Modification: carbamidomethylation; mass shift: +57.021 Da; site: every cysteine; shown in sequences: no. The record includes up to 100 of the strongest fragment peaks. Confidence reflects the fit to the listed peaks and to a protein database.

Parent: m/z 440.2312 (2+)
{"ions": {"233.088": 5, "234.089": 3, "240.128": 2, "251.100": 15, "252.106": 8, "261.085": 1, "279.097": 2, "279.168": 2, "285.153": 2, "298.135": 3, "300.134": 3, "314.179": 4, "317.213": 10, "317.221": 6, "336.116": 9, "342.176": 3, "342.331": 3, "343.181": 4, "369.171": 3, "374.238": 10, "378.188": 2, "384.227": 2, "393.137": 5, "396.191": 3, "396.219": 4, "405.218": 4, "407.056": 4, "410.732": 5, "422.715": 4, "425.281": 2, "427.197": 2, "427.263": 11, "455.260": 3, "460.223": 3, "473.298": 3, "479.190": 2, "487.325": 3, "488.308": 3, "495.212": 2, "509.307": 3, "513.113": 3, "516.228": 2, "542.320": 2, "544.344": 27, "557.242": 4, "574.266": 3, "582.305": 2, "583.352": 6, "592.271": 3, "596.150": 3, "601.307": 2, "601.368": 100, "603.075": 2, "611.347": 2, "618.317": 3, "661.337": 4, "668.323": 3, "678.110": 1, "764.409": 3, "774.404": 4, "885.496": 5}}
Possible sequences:
1. DYGGIGGLK [99%]
Modifications: none | Formula: C39H62N10O13 | Mass error: -2.2 ppm | Explained intensity: 51% | Bond coverage: 5 of 8 | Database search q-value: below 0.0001 | Neutral mass: 878.448 Da | Residues the ladder does not order: D1-Y2, G7-K9
Explained peaks: 317.221 y3; 374.238 y4; 487.325 y5; 544.344 y6; 601.368 y7; 279.097 b2; 336.116 b3; 393.137 b4; 261.085 b2-18; 251.100 a2; 285.153 int(GGIG)

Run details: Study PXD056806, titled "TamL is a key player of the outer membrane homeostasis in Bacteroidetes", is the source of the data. Taxonomy: Flavobacterium johnsoniae. Conditions of this sample: medium: CYE medium. Digested with trypsin. The instrument used was timsTOF Pro.